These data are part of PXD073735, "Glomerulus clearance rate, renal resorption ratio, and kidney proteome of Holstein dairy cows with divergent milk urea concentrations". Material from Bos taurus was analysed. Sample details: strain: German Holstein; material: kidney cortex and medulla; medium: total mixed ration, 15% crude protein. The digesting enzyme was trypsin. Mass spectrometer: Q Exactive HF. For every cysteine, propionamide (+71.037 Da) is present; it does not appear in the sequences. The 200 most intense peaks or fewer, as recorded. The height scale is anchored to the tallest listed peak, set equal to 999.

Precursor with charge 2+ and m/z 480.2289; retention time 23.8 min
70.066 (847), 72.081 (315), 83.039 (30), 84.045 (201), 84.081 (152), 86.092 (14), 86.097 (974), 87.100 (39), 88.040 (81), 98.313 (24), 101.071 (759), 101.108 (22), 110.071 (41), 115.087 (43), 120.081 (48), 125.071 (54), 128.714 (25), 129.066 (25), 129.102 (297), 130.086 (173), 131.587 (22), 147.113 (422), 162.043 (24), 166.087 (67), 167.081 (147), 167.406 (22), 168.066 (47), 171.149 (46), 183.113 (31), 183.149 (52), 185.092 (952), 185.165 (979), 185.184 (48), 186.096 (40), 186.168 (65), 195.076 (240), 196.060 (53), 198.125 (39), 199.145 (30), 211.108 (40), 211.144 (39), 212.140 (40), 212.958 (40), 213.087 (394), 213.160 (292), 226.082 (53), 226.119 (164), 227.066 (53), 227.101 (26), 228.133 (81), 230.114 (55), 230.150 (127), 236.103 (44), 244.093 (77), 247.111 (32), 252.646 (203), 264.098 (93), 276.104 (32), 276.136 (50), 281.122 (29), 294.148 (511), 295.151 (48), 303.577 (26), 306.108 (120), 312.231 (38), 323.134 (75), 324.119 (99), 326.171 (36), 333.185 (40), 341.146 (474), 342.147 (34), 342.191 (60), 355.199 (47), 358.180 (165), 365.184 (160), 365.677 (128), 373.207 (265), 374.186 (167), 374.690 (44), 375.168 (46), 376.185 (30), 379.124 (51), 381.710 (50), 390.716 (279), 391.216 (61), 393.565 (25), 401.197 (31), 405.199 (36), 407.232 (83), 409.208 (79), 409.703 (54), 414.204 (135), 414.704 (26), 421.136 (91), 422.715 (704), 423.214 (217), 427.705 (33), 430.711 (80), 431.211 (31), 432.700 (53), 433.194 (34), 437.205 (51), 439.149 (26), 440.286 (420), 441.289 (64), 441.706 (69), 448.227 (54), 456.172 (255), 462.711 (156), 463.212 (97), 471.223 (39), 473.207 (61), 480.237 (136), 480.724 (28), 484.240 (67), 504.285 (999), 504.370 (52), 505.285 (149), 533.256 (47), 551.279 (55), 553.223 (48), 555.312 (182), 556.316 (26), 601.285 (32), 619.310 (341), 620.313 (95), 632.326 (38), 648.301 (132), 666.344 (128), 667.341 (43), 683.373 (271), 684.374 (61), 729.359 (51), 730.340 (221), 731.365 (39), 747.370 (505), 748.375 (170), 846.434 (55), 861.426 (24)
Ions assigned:
* 147.113 = y1 +K
* 294.148 = y2 +M(ox)
* 407.232 = y3 +I
* 504.285 = y4 +P
* 252.646 = y4++
* 619.310 = y5 +D
* 747.370 = y6 +Q
* 374.186 = y6++
* 422.715 = y7++ +P
* 213.087 = b2 +DP
* 341.146 = b3 +Q
* 456.172 = b4 +D
* 553.223 = b5 +P
* 129.102 = y1-H2O
* 130.086 = y1-NH3
* 230.150 = y2-CH4SO
* 276.136 = y2-H2O
* 440.286 = y4-CH4SO
* 729.359 = y6-H2O
* 730.340 = y6-NH3
* 342.191 = y6-CH4SO++
* 365.184 = y6-H2O++
* 365.677 = y6-NH3++
* 390.716 = y7-CH4SO++
* 414.204 = y7-NH3++
* 195.076 = b2-H2O
* 323.134 = b3-H2O
* 324.119 = b3-NH3
* 439.149 = b4-NH3
* 648.301 = b6-H2O
* 88.040 = a1
* 185.092 = a2
* 448.227 = precursor-CH4SO++
* 471.223 = precursor-H2O++
* 183.149 = internal PI-CO
* 198.125 = internal PQ-CO
* 211.144 = internal PI
* 226.119 = internal PQ
* 244.093 = internal QD
* 326.171 = internal DPI
* 358.180 = internal PIM(ox)
* 473.207 = internal DPIM(ox)
* 551.279 = internal PQDPI
* 70.066 = immonium P
* 84.045 = immonium Q-NH3
* 84.081 = immonium K-NH3
* 86.097 = immonium L/I
* 101.071 = immonium Q
* 101.108 = immonium K
* 87.100 = immonium L/I 13C
* 186.096 = a2 13C
* 295.151 = y2 13C
* 342.147 = b3 13C
* 374.690 = y6++ 13C
* 391.216 = y7-CH4SO++ 13C
* 414.704 = y7-NH3++ 13C
* 423.214 = y7++ 13C
* 441.289 = y4-CH4SO 13C
* 505.285 = y4 13C
* 620.313 = y5 13C
* 748.375 = y6 13C
Candidates:
#1 DPQDPIM(ox)K 99%
Calculated monoisotopic mass: 958.4430 Da | Intensity explained: 69% | Bonds covered: 7 of 7 | Source protein: Delta-1-pyrroline-5-carboxylate dehydrogenase, mitochondrial (ALDH4A1, A7YWE4) | Observed mass: 958.443 Da
Probable co-eluting peptide: LNVVEQEK (2+), giving b2 228.133, y4 533.256, b5 555.312, y5 632.326, b6 683.373